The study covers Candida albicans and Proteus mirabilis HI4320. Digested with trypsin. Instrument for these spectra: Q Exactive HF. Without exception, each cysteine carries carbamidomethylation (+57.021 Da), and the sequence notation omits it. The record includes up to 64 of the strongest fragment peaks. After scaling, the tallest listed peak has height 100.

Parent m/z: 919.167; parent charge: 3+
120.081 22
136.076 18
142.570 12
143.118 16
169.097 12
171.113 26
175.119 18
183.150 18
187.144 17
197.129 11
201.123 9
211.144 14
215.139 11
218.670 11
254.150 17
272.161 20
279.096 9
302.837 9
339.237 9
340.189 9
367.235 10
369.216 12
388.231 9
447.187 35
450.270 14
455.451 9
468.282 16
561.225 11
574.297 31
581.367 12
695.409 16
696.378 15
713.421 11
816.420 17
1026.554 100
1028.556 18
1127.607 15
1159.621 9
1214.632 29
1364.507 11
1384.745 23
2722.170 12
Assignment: VATITLNPAYDLVGLSTPIELGEVNR
Probability correct: 90%
Share of listed intensity explained: 76%; Backbone bonds with an ion: 11 of 25; Protein match: Phosphofructokinase (fruK, B4F1M5); Position in protein: 5-30; Organism: Proteus mirabilis; Observed mass: 2754.479 Da; Order taken from the database: V1-A2, I4-N7, P8-V13, G14-L15, P18-I19, E20-L21, G22-E23, V24-N25
Fragment assignments:
y1: 175.119
y3: 388.231
y5: 574.297
y7: 816.420
y9: 1026.554
y10: 1127.607
y11: 1214.632
y13: 1384.745
b2: 171.113
b3: 272.161
b7: 713.421
b3-H2O: 254.150
b4-H2O: 367.235
b5-H2O: 468.282
b6-H2O: 581.367
b7-H2O: 695.409
a2: 143.118
PA internal: 169.097
PI-CO internal: 183.150
TI-CO internal: 187.144
TI-H2O internal: 197.129
LS internal: 201.123
PI internal: 211.144
TI internal: 215.139
YD internal: 279.096
PIE internal: 340.189
PAYD internal: 447.187
immonium Y: 136.076